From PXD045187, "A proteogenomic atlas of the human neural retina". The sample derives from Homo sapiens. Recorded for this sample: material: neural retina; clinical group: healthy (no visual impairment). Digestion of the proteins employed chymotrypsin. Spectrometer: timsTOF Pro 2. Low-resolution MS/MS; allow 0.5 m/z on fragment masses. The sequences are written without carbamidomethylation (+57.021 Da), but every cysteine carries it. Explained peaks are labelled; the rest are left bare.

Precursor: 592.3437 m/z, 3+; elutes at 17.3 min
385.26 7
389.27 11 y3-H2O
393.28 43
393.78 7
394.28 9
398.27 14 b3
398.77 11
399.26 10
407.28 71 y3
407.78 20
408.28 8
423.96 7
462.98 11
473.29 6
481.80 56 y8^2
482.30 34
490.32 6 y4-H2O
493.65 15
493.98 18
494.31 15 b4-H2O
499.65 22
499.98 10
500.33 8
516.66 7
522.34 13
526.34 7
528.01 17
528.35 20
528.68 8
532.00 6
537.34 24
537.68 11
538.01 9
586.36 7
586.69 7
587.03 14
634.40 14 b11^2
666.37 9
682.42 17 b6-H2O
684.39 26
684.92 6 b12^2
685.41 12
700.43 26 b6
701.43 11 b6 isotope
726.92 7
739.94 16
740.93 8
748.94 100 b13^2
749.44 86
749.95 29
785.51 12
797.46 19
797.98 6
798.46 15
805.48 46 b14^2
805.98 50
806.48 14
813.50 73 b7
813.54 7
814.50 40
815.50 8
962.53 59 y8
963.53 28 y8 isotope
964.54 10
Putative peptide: IKRNSTIPTKQTQIF
Assignment confidence: confident
PTMs: none | Formula: C79H135N23O23 | Bond coverage: 7 of 14 | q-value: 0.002 | Neutral mass: 1774.009 Da